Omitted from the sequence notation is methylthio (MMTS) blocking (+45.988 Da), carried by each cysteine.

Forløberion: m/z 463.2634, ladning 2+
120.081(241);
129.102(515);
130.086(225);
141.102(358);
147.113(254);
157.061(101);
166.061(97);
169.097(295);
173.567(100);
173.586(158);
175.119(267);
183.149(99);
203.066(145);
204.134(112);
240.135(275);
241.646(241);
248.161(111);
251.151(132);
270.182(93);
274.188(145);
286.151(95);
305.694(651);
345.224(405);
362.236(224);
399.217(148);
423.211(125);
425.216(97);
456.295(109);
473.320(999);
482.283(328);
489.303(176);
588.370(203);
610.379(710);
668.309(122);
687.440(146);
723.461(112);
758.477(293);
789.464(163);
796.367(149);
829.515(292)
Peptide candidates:
1. SDIHGLRK: 98%
PTMs: none
Error: -2.0 ppm
Bonds covered: 4 of 7
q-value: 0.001
Measured neutral mass: 924.512 Da
Marked peaks: {"473.32": "y4", "610.38": "y5", "305.69": "y5^2", "129.10": "y1-H2O", "147.11": "y1", "130.09": "y1-NH3", "362.24": "y6^2", "203.07": "b2", "723.46": "y6", "456.30": "y4-NH3"}

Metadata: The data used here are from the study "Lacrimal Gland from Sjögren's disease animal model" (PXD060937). Sample species: Mus musculus. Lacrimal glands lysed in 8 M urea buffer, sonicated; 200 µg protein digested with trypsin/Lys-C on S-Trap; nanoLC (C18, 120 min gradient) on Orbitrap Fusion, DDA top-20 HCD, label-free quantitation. Recorded for this sample: material: lacrimal gland; strain: BALB/c; health: healthy control; time: 38 weeks of age; extract: urea lysate, S-Trap tryptic digest. Peptides were produced with trypsin as the protease. MS instrument: Orbitrap Fusion ETD | fragmentation: HCD.